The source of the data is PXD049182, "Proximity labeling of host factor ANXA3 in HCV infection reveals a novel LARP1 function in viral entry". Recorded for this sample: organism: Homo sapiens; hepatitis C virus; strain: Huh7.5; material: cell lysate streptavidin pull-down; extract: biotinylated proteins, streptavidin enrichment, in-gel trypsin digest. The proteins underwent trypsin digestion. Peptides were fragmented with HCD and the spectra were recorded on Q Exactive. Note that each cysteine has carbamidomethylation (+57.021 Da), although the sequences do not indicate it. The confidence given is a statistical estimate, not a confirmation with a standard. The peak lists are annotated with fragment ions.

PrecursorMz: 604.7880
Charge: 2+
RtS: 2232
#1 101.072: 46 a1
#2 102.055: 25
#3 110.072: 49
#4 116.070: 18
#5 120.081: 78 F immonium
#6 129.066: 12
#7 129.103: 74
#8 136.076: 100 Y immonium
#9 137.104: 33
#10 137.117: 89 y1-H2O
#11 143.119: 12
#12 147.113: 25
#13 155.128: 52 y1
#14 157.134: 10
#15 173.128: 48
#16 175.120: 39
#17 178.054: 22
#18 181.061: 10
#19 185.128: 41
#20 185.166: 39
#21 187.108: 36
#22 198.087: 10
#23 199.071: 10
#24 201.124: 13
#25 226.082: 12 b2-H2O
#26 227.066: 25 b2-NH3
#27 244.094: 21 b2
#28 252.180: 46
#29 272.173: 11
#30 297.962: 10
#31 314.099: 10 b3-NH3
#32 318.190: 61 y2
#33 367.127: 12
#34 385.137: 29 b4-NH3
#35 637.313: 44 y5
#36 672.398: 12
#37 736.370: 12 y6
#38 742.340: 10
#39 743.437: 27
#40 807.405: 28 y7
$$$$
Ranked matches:
* QDSAAVGFDYK[Label:13C(6)15N(2)]	0.99
Modifications: a heavy SILAC label on K11
Theoretical neutral mass: 1207.5601 Da
Error: +1.1 ppm
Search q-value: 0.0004
Precursor neutral mass: 1207.561 Da
Residues whose order the peaks leave open: Q1-D2, S3-A4, G7-D9